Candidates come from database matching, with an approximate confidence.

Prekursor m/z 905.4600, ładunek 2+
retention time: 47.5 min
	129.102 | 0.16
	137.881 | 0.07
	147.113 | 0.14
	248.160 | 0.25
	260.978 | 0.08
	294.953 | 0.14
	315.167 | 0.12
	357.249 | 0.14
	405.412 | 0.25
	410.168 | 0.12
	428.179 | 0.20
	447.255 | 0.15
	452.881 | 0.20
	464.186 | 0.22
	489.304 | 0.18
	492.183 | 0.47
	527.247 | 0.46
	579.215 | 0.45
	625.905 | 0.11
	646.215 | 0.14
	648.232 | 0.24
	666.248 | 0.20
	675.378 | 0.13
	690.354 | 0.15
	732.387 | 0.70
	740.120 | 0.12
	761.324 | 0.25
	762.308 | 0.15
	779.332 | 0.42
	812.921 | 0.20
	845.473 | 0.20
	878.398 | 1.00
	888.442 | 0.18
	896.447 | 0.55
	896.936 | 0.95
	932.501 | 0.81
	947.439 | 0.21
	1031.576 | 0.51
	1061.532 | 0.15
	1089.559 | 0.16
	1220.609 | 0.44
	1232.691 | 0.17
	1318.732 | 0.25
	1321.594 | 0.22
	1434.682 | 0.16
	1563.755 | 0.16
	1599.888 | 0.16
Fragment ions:
129.102,y1-H2O
147.113,y1
248.160,y2
315.167,int(SLGG)
464.186,a4
489.304,y4
492.183,b4
579.215,b5
648.232,b6-H2O
666.248,b6
732.387,y7
761.324,b7-H2O
762.308,b7-NH3
779.332,b7
845.473,y8
878.398,b8
896.447,p-H2O^2+
896.936,p-NH3^2+
932.501,y9
1031.576,y10
1318.732,y13
1321.594,b13
1434.682,b14
Leading candidate: [Gln->pyro-Glu]-QENHSSLVSLGGEIQTK (highly likely)
Mods: cyclisation to pyroglutamate on the N-terminus | Precursor error: +8.3 ppm | Share of listed intensity explained: 67% | Cleavages seen: 11 of 16 | Protein match: Zinc finger protein with KRAB and SCAN domains 4 (ZKSCAN4, Q969J2) | Observed mass: 1808.905 Da

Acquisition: Sample species: Homo sapiens. The proteins had been digested by trypsin. Fragmentation method: HCD.